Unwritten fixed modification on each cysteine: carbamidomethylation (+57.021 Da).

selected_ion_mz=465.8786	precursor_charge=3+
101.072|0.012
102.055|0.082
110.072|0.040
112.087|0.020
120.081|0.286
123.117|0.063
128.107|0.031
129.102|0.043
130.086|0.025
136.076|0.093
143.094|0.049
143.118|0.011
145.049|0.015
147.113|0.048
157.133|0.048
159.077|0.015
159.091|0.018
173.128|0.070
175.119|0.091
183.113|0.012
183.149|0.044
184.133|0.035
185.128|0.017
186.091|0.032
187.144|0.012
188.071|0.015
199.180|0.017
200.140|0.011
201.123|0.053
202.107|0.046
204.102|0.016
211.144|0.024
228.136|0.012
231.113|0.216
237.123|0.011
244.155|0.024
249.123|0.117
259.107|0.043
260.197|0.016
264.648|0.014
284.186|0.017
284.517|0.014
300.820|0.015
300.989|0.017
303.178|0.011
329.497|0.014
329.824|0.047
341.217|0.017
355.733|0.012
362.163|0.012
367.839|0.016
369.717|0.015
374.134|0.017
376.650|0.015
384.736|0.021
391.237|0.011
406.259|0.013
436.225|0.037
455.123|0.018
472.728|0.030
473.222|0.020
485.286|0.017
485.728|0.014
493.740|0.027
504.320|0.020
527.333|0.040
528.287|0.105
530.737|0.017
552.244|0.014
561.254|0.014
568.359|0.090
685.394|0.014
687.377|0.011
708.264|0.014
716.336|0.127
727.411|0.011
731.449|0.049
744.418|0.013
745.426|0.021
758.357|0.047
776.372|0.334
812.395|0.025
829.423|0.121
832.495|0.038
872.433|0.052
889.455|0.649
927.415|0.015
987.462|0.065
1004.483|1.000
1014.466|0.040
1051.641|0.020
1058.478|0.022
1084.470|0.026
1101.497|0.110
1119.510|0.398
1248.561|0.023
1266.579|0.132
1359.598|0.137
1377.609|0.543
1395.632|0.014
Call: EFDDLPLPQQR and a calcium ion in place of two protons (+37.947 Da), position not fixed by the fragments
Confidence in the match: good
Neutral mass: 1394.614 Da
Identified fragments: y8 = 1004.483; y9 = 1119.510; imm F = 120.081; y10 = 1266.579; a2 = 249.123; y9-H2O = 1101.497; y4 = 528.287; y1 = 175.119; a1 = 102.055; y8-NH3 = 987.462; b2-H2O = 259.107; y8-H2O²⁺ = 493.740; y10-H2O = 1248.561; imm R-NH3 = 112.087; b3-H2O = 374.134; y6²⁺ = 369.717; y4²⁺ = 264.648; imm Q = 101.072; y2 = 303.178

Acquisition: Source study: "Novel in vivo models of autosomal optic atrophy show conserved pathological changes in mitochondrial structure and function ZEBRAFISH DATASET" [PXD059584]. Species of origin: Danio rerio. The digesting enzyme was trypsin. Which instrument? Q Exactive. Fragment peaks have been charge-reduced to 1+ wherever their charge could be determined.